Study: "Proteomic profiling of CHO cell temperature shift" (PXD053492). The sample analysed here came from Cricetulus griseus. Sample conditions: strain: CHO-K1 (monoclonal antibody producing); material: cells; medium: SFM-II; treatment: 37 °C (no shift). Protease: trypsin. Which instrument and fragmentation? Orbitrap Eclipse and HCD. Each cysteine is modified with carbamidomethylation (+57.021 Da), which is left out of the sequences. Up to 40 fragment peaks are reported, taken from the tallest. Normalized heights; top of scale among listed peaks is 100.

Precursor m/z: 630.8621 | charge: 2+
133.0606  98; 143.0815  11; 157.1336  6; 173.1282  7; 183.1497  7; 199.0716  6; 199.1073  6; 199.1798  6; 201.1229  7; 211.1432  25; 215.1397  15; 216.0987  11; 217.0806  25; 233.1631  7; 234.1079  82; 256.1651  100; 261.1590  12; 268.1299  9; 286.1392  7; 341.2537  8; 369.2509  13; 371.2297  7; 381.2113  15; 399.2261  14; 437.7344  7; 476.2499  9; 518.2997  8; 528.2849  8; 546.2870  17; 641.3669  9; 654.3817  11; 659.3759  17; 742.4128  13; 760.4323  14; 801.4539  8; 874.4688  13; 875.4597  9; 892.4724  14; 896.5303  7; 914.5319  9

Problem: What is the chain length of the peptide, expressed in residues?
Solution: A total of 12 residues.

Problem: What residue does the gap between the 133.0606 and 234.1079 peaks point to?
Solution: The residue matching the gap of 101.0473 is threonine (T), residue mass 101.0477.

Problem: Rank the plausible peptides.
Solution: AAILPTSIFLTN, 99%

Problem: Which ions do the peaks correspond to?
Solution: y(1) at 133.0606 | b(2) at 143.0815 | SI-CO internal at 173.1282 | LP-CO internal at 183.1497 | PT internal at 199.1073 | SI internal at 201.1229 | LP internal at 211.1432 | LT internal at 215.1397 | y(2)-H2O at 216.0987 | y(2)-NH3 at 217.0806 | IF-CO internal at 233.1631 | y(2) at 234.1079 | b(3) at 256.1651 | IF internal at 261.1590 | PTS-H2O internal at 268.1299 | PTS internal at 286.1392 | a(4) at 341.2537 | b(4) at 369.2509 | LPTS internal at 399.2261 | y(4)-H2O at 476.2499 | b(7) at 654.3817 | PTSIFL internal at 659.3759 | y(8)-H2O at 874.4688 | y(8) at 892.4724 | b(9)-H2O at 896.5303 | b(9) at 914.5319

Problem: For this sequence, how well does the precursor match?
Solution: We calculate m/z 630.8635, so the error is -2.3 ppm.

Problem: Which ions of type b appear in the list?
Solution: b2, b3, b4, b7 and b9.

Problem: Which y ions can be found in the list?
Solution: y1, y2 and y8.

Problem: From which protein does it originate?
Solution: Protein arginine N-methyltransferase 5 (Prmt5, A0A8C2M5Z9), residues 228 to 239; it is shared, with other genes numbering 1.